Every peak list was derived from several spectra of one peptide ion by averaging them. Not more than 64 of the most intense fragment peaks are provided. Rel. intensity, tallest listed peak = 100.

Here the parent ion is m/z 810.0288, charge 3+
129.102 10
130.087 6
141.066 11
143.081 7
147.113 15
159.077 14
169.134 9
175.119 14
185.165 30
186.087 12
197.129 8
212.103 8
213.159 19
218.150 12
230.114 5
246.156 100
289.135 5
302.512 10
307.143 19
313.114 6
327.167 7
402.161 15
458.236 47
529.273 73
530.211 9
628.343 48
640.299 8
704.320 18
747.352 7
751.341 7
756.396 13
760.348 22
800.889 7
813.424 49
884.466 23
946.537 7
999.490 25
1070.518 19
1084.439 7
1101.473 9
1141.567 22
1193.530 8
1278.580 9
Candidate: ADSGAQSNN(deam)GQANAAADAGQVAPDAR
ID confidence: possible, 60%
Lower-ranked matches: ADSGAQSNNGQAN(deam)AAADAGQVAPDAR, unlikely, 25%; ADSGAQSN(deam)NGQANAAADAGQVAPDAR, unlikely, 15%
Too few site-determining ions to place the modification firmly.
Peak identities for the leading candidate: y2 246.156; y5 529.273; y8 813.424; y6 628.343; y4 458.236; y10 999.490; y9 884.466; y12 1141.567; y11 1070.518; b5 402.161; a2 159.077; y1 175.119; y7 756.396; int(GQ) 186.087; b12-H2O 1084.439; int(AA) 143.081; b4-H2O 313.114

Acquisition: The sample analysed here came from Escherichia coli. The method of fragmentation was HCD.